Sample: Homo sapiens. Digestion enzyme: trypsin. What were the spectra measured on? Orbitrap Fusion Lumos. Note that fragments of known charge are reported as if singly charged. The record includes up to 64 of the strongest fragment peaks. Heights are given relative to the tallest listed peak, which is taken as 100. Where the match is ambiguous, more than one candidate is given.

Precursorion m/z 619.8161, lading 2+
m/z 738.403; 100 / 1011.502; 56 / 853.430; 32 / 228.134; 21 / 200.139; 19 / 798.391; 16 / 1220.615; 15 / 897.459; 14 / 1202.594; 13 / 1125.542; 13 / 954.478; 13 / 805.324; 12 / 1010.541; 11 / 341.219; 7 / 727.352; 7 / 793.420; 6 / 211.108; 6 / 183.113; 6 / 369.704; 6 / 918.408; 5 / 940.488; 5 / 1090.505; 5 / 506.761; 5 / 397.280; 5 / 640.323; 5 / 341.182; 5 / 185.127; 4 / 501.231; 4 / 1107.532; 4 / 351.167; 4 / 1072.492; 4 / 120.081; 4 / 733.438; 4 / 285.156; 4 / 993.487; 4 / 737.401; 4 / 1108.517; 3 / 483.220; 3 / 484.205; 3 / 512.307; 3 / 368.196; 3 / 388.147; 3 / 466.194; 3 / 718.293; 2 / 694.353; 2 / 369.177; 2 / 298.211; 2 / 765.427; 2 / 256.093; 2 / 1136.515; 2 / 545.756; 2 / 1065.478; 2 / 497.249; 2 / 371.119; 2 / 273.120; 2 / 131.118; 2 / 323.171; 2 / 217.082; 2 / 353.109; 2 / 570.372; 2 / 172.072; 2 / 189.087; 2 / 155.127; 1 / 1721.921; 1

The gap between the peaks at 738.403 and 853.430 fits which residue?
Here the gap is 115.027, a match for aspartate (D) with its residue mass of 115.027.

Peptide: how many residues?
11 residues long.

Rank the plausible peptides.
{"LNGTDPEDVIR[Label:13C(6)15N(4)]": 0.99}

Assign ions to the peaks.
172.072 int. NG, 185.127 y1, 189.087 int. TD-CO, 200.139 a2, 211.108 b2-NH3, 217.082 int. TD, 228.134 b2, 273.120 int. NGT, 285.156 b3, 298.211 y2, 368.196 b4-H2O, 369.177 b4-NH3, 369.704 y6++, 388.147 int. NGTD, 397.280 y3, 483.220 b5-H2O, 484.205 b5-NH3, 497.249 y9-H2O++, 501.231 b5, 512.307 y4, 738.403 y6, 853.430 y7, 954.478 y8, 993.487 y9-H2O, 1011.502 y9, 1107.532 y10-H2O, 1108.517 y10-NH3, 1125.542 y10

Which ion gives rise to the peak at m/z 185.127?
m/z 185.127 is y1: the last residue (R), charge 1+.

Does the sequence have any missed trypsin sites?
No missed cleavages.